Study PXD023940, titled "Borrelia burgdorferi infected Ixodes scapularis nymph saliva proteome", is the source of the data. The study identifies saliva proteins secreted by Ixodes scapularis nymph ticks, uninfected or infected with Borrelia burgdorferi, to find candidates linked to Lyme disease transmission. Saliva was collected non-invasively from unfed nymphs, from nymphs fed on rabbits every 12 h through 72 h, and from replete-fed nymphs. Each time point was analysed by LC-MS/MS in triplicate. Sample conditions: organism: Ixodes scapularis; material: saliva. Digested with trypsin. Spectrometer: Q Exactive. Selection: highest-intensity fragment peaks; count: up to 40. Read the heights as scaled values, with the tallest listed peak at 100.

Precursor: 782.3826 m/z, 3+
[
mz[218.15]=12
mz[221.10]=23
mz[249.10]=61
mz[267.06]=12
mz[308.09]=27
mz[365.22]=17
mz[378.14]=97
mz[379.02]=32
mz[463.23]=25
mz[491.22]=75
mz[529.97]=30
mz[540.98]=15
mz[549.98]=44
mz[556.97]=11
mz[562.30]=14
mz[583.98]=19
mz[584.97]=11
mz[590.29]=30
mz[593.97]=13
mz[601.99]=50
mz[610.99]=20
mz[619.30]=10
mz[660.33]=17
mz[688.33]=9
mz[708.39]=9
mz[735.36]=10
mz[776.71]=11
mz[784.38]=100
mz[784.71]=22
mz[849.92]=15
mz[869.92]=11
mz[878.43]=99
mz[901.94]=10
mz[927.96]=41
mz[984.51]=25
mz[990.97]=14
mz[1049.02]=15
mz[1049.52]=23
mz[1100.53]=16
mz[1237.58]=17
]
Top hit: [Gln->pyro-Glu]-QHELVGPNLHHYNDTLEFAK
Confidence in the match: 99%
Modified residues: cyclisation to pyroglutamate on the N-terminus | Calculated mass: 2344.1236 Da | Precursor mass error: +1.0 ppm | Intensity explained: 59% | Cleavages seen: 10 of 19 | Stretches of unproven order: Q1-H2, P7-H10, Y12-D14, T15-E17, A19-K20
Fragment matches:
218.15 y2
221.10 a2
249.10 b2
365.22 y3
378.14 b3
463.23 a4
491.22 b4
562.30 a5
590.29 b5
619.30 y10^2
708.39 y6
735.36 y12-H2O^2
776.71 prec-NH3^3
849.92 y14^2
878.43 y15^2
927.96 y16^2
984.51 y17^2
990.97 b17^2
1049.02 y18^2
1049.52 y18^2+i
1100.53 y9
1237.58 y10